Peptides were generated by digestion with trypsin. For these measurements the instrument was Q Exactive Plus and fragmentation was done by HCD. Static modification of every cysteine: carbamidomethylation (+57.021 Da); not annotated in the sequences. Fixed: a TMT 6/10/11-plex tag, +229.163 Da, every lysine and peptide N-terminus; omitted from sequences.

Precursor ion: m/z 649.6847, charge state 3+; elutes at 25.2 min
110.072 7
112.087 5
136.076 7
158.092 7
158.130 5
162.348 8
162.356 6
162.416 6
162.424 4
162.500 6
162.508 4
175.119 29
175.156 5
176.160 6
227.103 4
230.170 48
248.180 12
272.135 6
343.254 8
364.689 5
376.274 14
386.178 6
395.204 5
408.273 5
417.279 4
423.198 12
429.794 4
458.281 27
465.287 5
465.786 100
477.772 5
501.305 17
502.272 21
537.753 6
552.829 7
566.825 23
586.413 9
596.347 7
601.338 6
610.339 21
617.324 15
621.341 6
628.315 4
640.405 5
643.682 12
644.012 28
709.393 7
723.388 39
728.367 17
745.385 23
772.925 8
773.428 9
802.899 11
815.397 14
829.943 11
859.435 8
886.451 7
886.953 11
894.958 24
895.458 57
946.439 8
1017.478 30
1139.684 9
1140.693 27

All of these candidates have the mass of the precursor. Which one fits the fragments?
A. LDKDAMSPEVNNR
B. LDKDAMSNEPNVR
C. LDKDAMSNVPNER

A; LDKDAMSPEVNNR. In terms of matched b and y ions, the counts are 19 for A, 16 for B and 16 for C.

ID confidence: 99%
Peak assignments:
112.087 R-NH3 immonium
158.092 y1-NH3
175.119 y1
227.103 internal PE
230.170 intact tag
272.135 y2-NH3
343.254 b1
364.689 y6++
386.178 y3-NH3
408.273 b3++
458.281 b2
465.786 b4++
501.305 b5++
502.272 y4
566.825 b6++
601.338 b7-H2O++
610.339 b7++
643.682 parent-H2O+++
644.012 parent-NH3+++
723.388 b9++
728.367 y6
745.385 y11++
772.925 b10++
773.428 b10++ isotope
802.899 y12++
815.397 y7
829.943 b11++
946.439 y8
1017.478 y9